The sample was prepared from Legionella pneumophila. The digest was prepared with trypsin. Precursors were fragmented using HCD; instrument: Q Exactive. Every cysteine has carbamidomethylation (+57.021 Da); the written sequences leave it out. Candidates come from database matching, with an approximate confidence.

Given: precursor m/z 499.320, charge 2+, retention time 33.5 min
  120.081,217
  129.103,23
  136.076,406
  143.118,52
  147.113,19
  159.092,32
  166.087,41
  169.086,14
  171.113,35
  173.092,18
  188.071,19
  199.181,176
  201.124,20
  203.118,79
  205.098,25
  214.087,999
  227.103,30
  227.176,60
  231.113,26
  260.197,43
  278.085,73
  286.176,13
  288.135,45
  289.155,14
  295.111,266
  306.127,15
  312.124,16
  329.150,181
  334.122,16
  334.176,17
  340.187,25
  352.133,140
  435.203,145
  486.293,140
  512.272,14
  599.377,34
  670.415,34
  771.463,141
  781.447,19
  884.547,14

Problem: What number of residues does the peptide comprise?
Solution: It has 9 residues.

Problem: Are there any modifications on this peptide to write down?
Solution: No, nothing to report.

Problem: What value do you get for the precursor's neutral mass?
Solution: Evaluating 2 × (m/z − 1.00728) gives 996.625 Da.

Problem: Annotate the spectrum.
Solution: 147.11: y1, 260.20: y2, 486.29: y4, 599.38: y5, 670.42: y6, 771.46: y7, 884.55: y8, 227.18: b2, 129.10: y1-H2O, 199.18: a2

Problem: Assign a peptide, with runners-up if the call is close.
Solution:
  LLTALPEIK, 99%

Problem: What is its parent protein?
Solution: Saccharopine dehydrogenase family protein (JBJ86_01915, A0A2S6F8L1), residues 59 to 67; number of other genes with the same peptide: 3.